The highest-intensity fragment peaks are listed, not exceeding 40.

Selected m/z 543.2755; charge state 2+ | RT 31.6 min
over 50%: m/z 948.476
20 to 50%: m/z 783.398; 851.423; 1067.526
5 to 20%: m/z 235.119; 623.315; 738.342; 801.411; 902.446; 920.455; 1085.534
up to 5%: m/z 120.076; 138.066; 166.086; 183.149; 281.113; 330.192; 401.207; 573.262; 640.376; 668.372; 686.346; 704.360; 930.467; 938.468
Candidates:
1) HPIDRSVDF: 99%
Monoisotopic mass: 1084.5302 Da
Error: +5.8 ppm
Explained intensity: 69%
Cleavages seen: 6 of 8
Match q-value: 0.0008
Protein match: Mitochondrial fission process protein 1 (MTFP1, Q9UDX5)
Position in protein: 139-147
Neutral mass: 1084.536 Da
Peak assignments:
- y1, 166.086
- b2, 235.119
- y2, 281.113
- b3-H2O, 330.192
- y5, 623.315
- internal-PIDRSV, 668.372
- y6, 738.342
- y7, 851.423
- b8-H2O, 902.446
- b8, 920.455
- y8-H2O, 930.467
- y8, 948.476
- precursor, 1085.534

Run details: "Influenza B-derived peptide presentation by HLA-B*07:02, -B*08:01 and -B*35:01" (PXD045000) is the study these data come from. In terms of species, the sample is from Homo sapiens. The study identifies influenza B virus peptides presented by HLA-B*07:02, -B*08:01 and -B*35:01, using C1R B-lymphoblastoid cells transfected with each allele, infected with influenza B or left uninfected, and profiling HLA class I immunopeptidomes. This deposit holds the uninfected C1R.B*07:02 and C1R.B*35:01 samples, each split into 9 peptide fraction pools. Sample conditions: strain: C1R.B*35:01; material: B-lymphoblastoid cells; genotype: transfected with HLA-B*35:01; treatment: uninfected; extract: HLA class I peptides immunopurified with W6/32 antibody; fraction: pool 5. Protease treatment was omitted before the peptides were measured. The mass spectrometer was Q Exactive.